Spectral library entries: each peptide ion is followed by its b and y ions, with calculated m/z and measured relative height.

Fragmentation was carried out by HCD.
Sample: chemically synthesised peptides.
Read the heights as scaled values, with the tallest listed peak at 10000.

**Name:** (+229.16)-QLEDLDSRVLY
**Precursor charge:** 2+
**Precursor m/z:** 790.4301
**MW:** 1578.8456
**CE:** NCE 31
Mass	relative abundance	annotation
182.081	200	y1
295.165	500	y2
358.229	1700	b1
471.313	700	b2
550.335	100	y4
593.817	1801	b8^2
600.355	1000	b3
637.367	10000	y5
715.382	3601	b4
752.394	300	y6
828.466	900	b5
865.478	2400	y7
943.493	8198	b6
980.505	800	y8
1030.525	300	b7
1109.547	700	y9
1222.631	1500	y10

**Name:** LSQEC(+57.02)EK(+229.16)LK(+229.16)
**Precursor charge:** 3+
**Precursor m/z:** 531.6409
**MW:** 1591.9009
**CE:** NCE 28
Mass	relative abundance	annotation
201.123	1100	b2
376.276	3601	y1
423.812	2700	y3^2
458.225	800	b4
488.334	2800	y4^2
489.360	3301	y2
568.349	10000	y5^2
632.870	9600	y6^2
696.900	5000	y7^2
740.416	4700	y8^2

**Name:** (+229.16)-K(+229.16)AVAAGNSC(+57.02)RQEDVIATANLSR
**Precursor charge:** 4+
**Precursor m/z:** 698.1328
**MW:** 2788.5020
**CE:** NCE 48
Mass	relative abundance	annotation
175.119	10000	y1
262.151	1801	y2
294.218	4399	b1^2
329.736	5400	b2^2
375.235	1300	y3
379.270	5098	b3^2
414.789	4700	b4^2
450.308	3101	b5^2
478.818	2900	b6^2
489.278	1200	y4
491.950	500	b10^3
535.840	4099	b7^2
560.315	1801	y5
577.651	600	b12^3
579.356	1899	b8^2
587.428	1899	b1
615.993	7402	b13^3
649.016	1200	b14^3
658.465	1100	b2
659.371	500	b9^2
661.363	1801	y6
686.710	500	b15^3
732.400	3501	y7
757.534	900	b3
828.571	700	b4
845.484	2500	y8
865.972	400	b12^2
899.608	400	b5
923.486	2800	b13^2
944.552	2200	y9
956.629	300	b6
973.020	500	b14^2
1029.562	400	b15^2
1059.579	800	y10
1070.672	500	b7